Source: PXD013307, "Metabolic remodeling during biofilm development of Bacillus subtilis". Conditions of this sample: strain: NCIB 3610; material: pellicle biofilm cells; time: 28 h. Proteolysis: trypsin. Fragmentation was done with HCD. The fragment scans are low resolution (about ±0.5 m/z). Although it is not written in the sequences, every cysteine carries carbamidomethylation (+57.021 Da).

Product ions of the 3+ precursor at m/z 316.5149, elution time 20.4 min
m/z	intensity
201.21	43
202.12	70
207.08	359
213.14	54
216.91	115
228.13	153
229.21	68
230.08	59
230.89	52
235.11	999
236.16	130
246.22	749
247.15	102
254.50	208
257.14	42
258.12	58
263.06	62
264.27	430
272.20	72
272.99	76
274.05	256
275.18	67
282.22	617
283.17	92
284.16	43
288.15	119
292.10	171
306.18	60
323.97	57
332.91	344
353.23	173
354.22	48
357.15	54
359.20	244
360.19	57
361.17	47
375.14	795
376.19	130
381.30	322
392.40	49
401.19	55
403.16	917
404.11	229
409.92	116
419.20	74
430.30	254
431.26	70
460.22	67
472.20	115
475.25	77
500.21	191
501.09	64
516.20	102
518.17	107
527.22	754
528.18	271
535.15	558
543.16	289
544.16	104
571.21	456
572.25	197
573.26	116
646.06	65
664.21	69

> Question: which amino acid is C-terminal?
Lysine [K].

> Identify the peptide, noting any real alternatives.
1. EGPHPAIVK (near certain, 99%)

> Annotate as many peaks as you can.
527.22 → y5
246.22 → y2
264.27 → y5^2
332.91 → y6^2
381.30 → y7^2
528.18 → y5 isotope
430.30 → y4
359.20 → y3
500.21 → b5-H2O
228.13 → y2-H2O
409.92 → y8^2
518.17 → b5
431.26 → y4 isotope
501.09 → b5-H2O isotope
360.19 → y3 isotope

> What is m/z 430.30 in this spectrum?
The peak at m/z 430.30 comes from y4, that is, the last 4 residues (AIVK), charge 1+.

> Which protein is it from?
Cephalosporin-C deacetylase (cah, P94388), residues 79 to 87.